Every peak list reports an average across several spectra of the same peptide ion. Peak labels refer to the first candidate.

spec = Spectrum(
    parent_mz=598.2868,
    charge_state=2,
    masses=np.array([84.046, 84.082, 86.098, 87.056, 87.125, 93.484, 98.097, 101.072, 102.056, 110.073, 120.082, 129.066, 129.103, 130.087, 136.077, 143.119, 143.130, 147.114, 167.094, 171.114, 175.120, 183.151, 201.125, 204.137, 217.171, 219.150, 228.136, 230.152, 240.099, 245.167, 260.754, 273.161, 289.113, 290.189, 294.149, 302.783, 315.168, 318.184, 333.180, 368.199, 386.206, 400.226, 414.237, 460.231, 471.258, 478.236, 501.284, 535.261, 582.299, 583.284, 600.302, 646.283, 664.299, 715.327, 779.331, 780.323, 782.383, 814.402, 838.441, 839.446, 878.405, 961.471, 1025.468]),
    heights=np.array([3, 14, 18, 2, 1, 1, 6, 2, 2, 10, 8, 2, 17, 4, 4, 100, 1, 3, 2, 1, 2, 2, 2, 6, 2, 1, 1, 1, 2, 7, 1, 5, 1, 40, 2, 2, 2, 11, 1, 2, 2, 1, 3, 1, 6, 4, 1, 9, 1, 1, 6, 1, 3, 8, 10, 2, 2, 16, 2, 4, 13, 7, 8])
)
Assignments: y1 +K at 147.114, y2 +M[+15.9949] at 294.149, y4 +PS at 478.236, y5 +G at 535.261, y6 +E at 664.299, y7 +D at 779.331, y8 +V at 878.405, y9 +F at 1025.468, b1 +[+57.0215]-I at 171.114, b2 +F at 318.184, y1-H2O at 129.103, y1-NH3 at 130.087, y2-CH4SO at 230.152, y4-CH4SO at 414.237, y4-H2O at 460.231, y5-CH4SO at 471.258, y6-CH4SO at 600.302, y6-H2O at 646.283, y7-CH4SO at 715.327, y8-CH4SO at 814.402, y9-CH4SO at 961.471, a1 at 143.119, a2 at 290.189, imm. E-H2O at 84.046, imm. K-NH3 at 84.082, imm. L/I at 86.098, imm. E at 102.056, imm. F at 120.082, y7 iso1 at 780.323
Peptide: [+57.0215]-IFVDEGPSM[+15.9949]K (0.99)
Theoretical neutral mass: 1194.5591 Da | Explained intensity: 79% | Taxon: Escherichia coli | Order not fixed by the main ion series: P7-S8

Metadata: This one is from Escherichia coli. The peptide ions were fragmented by HCD.